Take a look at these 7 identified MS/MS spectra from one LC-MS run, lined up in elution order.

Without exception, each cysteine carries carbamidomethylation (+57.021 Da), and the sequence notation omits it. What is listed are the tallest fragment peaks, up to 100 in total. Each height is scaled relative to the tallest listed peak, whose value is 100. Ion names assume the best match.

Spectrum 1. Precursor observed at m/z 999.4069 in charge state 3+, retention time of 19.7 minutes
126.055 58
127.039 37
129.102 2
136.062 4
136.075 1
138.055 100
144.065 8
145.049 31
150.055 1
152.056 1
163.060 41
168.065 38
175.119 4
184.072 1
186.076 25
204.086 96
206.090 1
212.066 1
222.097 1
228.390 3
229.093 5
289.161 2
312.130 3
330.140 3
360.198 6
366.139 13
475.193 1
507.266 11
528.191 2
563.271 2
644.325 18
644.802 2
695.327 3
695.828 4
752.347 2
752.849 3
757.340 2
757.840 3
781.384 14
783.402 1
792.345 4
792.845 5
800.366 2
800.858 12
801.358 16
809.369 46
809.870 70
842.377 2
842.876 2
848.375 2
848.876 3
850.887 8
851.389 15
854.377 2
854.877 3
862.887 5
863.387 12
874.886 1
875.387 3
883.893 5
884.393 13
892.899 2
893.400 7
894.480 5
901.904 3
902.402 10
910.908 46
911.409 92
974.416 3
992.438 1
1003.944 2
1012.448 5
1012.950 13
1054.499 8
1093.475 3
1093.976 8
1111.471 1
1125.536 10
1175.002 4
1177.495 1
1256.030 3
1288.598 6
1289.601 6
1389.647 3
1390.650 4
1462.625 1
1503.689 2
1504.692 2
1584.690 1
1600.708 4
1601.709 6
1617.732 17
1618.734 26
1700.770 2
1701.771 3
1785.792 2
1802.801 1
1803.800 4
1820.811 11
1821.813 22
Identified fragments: HexNAc fragment 138.055 | HexNAc 204.086 | Y1^2 iso1 911.409 | Y0^2 iso1 809.870 | Y1^2 910.908 | Y0^2 809.369 | HexNAc-2H2O 168.065 | Y0 iso1 1618.734 | HexNAc-H2O 186.076 | Y1 iso1 1821.813 | y5 644.325 | Y0 1617.732 | y6 781.384 | HexHexNAc 366.139 | y4 507.266 | Y1 1820.811 | y9 1125.536 | y8 1054.499 | HexNAc fragment 144.065 | y10 iso1 1289.601 | y10 1288.598 | y3 360.198 | b2 229.093 | Y2^2 1012.448 | y1 175.119 | y11^2 iso1 695.828 | y11 iso1 1390.650 | y11^2 695.327 | y11 1389.647 | y12^2 iso1 752.849 | b3 330.140 | b8 974.416 | b3-H2O 312.130 | y2 289.161 | y12^2 752.347 | y12 iso1 1504.692 | y10^2 644.802 | y9^2 563.271 | Hex2HexNAc 528.191 | y12 1503.689 | b2-NH3 212.066 | imm(Y) 136.075 | b4-H2O 475.193 | b9 1111.471
Candidate peptides:
#1 N[Glycan:HexNAc2Hex6]NTYACLHHFANR | 90%

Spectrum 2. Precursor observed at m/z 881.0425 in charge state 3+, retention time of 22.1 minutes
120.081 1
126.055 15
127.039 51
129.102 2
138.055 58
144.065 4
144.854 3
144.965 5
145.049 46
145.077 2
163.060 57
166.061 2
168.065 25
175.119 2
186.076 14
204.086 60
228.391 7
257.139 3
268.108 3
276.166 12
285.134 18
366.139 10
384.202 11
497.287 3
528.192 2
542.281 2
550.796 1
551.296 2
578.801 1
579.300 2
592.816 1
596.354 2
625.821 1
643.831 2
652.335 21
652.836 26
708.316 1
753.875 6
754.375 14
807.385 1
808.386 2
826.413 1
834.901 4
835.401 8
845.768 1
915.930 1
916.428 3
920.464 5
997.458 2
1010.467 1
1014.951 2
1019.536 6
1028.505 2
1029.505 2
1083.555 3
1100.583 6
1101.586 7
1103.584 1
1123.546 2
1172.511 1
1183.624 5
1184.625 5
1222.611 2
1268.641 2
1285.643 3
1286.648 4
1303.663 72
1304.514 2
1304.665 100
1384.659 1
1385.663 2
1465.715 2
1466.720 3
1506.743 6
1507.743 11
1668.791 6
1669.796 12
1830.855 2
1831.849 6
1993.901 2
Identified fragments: Y1 iso1 1304.665 | Y1 1303.663 | HexNAc 204.086 | HexNAc fragment 138.055 | Y1^2 iso1 652.836 | HexNAc-2H2O 168.065 | Y1^2 652.335 | b2 285.134 | HexNAc-H2O 186.076 | y2 276.166 | Y2 iso1 1507.743 | b3 384.202 | HexHexNAc 366.139 | Y3^2 iso1 835.401 | Y0 iso1 1101.586 | Y0 1100.583 | Y2 1506.743 | Y2^2 753.875 | Y3 1668.791 | Y3^2 834.901 | HexNAc fragment 144.065 | b4 497.287 | a2 257.139 | Hex2HexNAc 528.192 | b5 596.354 | Y0^2 iso1 551.296 | Y4 1830.855 | y1 175.119 | Y0^2 550.796 | imm(F) 120.081 | Y4^2 915.930
Candidate peptides:
#1 FHVLVN[Glycan:HexNAc2Hex7]DTR | 90%

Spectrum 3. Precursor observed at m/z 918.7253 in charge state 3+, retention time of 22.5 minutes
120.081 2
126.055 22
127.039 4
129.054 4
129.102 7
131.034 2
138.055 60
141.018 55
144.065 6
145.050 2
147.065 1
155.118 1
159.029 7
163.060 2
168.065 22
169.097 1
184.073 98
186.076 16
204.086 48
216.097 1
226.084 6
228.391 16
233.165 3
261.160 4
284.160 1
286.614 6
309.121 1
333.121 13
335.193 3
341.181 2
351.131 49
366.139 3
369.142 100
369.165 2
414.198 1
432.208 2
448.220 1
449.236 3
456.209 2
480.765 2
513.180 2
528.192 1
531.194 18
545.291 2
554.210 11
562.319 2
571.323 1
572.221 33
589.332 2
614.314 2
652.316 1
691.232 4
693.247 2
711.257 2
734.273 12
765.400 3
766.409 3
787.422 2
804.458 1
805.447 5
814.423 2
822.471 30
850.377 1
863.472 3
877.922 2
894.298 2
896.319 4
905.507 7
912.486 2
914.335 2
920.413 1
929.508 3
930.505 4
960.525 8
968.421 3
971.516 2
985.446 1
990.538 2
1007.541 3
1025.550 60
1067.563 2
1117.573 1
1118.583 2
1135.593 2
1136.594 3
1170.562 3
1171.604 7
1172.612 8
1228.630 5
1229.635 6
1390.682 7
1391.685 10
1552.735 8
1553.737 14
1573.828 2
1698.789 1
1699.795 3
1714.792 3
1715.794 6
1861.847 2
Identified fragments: Y1 1025.550 | HexNAc fragment 138.055 | HexNAc 204.086 | Y0 822.471 | HexNAc-2H2O 168.065 | HexNAc-H2O 186.076 | Y4 iso1 1553.737 | Y3 iso1 1391.685 | Y1+Fuc iso1 1172.612 | Y4 1552.735 | Y1+Fuc 1171.604 | y1-H2O 129.102 | Y3 1390.682 | HexNAc fragment 144.065 | Y5 iso1 1715.794 | Y2 iso1 1229.635 | Y2 1228.630 | b2 261.160 | Y5 1714.792 | HexHexNAc 366.139 | a2 233.165 | y4 449.236 | y3 335.193 | y5 562.319 | y4-NH3 432.208 | b5 589.332 | y5-NH3 545.291 | imm(F) 120.081 | Hex2HexNAc 528.192 | b5-H2O 571.323
Candidate peptides:
#1 LFLN[Glycan:HexNAc4Hex6Fuc1]TSK selected as M+1 | 90%

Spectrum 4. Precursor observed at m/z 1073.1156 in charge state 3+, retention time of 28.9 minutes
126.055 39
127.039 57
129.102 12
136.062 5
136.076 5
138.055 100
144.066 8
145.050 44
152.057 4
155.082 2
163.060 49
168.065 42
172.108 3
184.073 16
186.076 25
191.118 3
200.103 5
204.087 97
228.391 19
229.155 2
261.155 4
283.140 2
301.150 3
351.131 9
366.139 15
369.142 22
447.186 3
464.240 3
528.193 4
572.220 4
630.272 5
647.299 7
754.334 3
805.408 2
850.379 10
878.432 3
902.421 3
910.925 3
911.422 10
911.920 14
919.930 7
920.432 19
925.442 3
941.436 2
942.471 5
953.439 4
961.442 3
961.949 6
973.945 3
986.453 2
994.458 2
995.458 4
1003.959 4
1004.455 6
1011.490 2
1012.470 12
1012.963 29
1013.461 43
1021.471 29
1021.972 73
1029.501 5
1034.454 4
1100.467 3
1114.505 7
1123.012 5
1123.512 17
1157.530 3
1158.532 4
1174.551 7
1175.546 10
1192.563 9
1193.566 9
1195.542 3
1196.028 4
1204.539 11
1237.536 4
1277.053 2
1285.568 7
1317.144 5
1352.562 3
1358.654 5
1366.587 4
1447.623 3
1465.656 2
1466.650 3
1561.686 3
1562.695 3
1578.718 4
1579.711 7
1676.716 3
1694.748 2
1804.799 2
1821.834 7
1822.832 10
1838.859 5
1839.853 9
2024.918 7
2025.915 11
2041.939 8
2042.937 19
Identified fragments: HexNAc fragment 138.055 | HexNAc 204.087 | HexNAc-2H2O 168.065 | Y1^2 1021.471 | HexNAc-H2O 186.076 | Y1 iso1 2042.937 | HexHexNAc 366.139 | y1-H2O 129.102 | b9-NH3 1012.470 | b10-NH3 1175.546 | Y0 iso1 1839.853 | b10 iso1 1193.566 | b10 1192.563 | HexNAc fragment 144.066 | Y1 2041.939 | b10-H2O 1174.551 | Y0^2 919.930 | y6 647.299 | y6-NH3 630.272 | imm(Y) 136.076 | Y0 1838.859 | b2 200.103 | Y2^2 1123.012 | b8 942.471 | b9 1029.501 | y2 261.155 | y9 1034.454 | Hex2HexNAc 528.193 | b14 1578.718 | b3 301.150 | b14-NH3 iso1 1562.695 | b8-NH3 925.442 | a2 172.108 | b4-NH3 447.186 | b14-NH3 1561.686 | b7 805.408 | b3-H2O 283.140 | b9-H2O 1011.490
Candidate peptides:
#1 QATYLLDHSYPSSDN[Glycan:HexNAc2Hex6]K | 90%

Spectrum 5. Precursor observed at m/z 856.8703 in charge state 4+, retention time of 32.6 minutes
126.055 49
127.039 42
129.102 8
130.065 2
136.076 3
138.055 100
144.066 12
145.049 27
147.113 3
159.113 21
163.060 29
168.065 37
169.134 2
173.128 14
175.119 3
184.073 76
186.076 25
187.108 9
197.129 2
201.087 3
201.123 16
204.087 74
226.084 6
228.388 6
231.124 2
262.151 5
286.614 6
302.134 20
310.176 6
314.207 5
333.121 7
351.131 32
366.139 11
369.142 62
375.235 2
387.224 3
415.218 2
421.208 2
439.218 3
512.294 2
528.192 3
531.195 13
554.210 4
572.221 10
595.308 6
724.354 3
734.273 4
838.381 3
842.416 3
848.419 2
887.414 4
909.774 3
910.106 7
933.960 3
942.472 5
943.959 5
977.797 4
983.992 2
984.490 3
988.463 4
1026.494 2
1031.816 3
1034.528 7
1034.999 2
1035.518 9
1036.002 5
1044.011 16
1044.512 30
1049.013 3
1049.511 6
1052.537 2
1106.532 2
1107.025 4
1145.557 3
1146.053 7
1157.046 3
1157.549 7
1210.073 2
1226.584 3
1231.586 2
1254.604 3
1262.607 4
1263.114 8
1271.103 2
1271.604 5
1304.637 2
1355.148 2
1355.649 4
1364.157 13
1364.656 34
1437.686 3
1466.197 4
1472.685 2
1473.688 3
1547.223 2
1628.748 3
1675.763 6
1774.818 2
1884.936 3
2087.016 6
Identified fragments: HexNAc fragment 138.055 | HexNAc 204.087 | HexNAc-2H2O 168.065 | Y1^2 iso1 1044.512 | HexNAc-H2O 186.076 | b2 201.123 | Y1^2 1044.011 | a2 173.128 | HexNAc fragment 144.066 | HexHexNAc 366.139 | b10 1157.549 | Y2^2 iso1 1146.053 | Y1 2087.016 | Y0^2 942.472 | b11 1271.604 | y2 262.151 | b3 314.207 | Y2^2 1145.557 | y1 175.119 | Hex2HexNAc 528.192 | Y3^2 1226.584 | y14^2 842.416 | b9-NH3 1026.494 | y4 512.294 | y3 375.235
Candidate peptides:
#1 TVIVDNNTWNNTHISR + an N-glycan of composition HexNAc2Hex7 (+1540.529 Da) (site open) | 90%

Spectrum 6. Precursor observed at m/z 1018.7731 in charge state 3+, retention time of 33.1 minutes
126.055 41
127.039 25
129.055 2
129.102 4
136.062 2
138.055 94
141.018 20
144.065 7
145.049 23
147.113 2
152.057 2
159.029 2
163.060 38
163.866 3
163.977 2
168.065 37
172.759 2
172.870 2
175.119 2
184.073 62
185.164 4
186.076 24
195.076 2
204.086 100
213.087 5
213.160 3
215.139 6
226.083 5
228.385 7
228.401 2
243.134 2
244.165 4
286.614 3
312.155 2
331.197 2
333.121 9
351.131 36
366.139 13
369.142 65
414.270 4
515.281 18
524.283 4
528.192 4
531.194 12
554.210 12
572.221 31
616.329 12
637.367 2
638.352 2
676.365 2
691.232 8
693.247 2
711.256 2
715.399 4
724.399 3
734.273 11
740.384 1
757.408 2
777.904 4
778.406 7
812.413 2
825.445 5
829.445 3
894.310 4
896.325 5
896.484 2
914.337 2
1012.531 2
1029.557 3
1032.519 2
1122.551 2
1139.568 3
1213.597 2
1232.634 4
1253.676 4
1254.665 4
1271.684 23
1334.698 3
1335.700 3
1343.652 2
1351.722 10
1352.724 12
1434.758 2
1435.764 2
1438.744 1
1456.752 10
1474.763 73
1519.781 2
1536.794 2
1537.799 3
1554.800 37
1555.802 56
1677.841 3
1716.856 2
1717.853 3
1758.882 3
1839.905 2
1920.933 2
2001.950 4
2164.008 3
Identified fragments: HexNAc 204.086 | HexNAc fragment 138.055 | Y1 iso1 1555.802 | HexNAc-2H2O 168.065 | Y1 1554.800 | HexNAc-H2O 186.076 | HexHexNAc 366.139 | Y0 iso1 1352.724 | Y0 1351.722 | HexNAc fragment 144.065 | Y1^2 iso1 778.406 | y7 825.445 | a2 185.164 | Y1^2 777.904 | y4 524.283 | Hex2HexNAc 528.192 | y6 724.399 | y10 1139.568 | b2 213.160 | y1 175.119 | y8 896.484 | Y0^2 676.365 | y5 637.367 | y10-NH3 1122.551
Candidate peptides:
#1 LVEN[Glycan:HexNAc2Hex8]ATSLSYVR | 90%

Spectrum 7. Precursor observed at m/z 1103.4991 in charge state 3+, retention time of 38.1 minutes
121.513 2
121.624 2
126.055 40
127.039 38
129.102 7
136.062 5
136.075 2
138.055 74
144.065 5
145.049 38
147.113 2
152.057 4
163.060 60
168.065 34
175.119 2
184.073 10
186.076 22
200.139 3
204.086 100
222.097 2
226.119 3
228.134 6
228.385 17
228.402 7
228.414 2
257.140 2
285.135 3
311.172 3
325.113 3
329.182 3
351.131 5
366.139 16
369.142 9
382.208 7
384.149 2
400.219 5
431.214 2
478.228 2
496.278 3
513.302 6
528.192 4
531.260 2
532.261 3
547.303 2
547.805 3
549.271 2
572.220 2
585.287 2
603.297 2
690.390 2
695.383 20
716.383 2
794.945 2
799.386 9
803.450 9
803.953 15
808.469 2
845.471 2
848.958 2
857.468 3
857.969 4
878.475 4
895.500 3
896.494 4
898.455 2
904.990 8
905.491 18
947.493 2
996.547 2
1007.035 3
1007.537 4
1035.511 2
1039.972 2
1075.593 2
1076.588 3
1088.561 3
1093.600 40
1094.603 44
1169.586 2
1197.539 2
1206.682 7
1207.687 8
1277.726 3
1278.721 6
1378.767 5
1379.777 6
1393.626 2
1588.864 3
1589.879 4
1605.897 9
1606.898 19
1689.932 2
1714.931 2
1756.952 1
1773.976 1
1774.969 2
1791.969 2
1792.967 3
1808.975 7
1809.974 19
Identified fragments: HexNAc 204.086 | HexNAc fragment 138.055 | y10 iso1 1094.603 | y10 1093.600 | HexNAc-2H2O 168.065 | HexNAc-H2O 186.076 | y6 695.383 | HexHexNAc 366.139 | Y0^2 iso1 803.953 | Y0 1605.897 | Y0^2 803.450 | y11 iso1 1207.687 | Y1^2 904.990 | Y1 1808.975 | y1-H2O 129.102 | y11 1206.682 | b4-H2O 382.208 | b2 228.134 | b5 513.302 | y13 iso1 1379.777 | HexNAc fragment 144.065 | b4 400.219 | y13 1378.767 | y8-NH3 878.475 | Hex2HexNAc 528.192 | y12 1277.726 | a2 200.139 | y8 895.500 | b3 329.182 | b3-H2O 311.172 | b5-NH3 496.278 | y10^2 iso1 547.805 | y10^2 547.303 | y9 996.547 | y7 808.469 | y1 147.113 | y10-H2O 1075.593
Candidate peptides:
#1 N[Glycan:HexNAc2Hex8]LTALPTSLPHNTVK | 90%

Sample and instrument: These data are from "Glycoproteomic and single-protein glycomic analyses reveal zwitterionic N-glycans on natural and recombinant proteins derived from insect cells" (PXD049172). The study covers Spodoptera frugiperda and Trichoplusia ni. Sf9 cells grown 4 days in plain IPL-41 medium, lysed in urea, reduced, alkylated and trypsin-digested; C18-SPE cleanup, then IP-HILIC (TSK-Amide 80) glycopeptide fractionation; data-dependent nanoLC-ESI-MS/MS on an Orbitrap Exploris 480. Experimental condition: strain: Sf9; material: whole cell lysate; medium: IPL-41 medium without additives; time: 4 days; extract: tryptic glycopeptides, IP-HILIC enriched; fraction: IP-HILIC fraction 35. The digesting enzyme was trypsin. Instrument used: Orbitrap Exploris 480.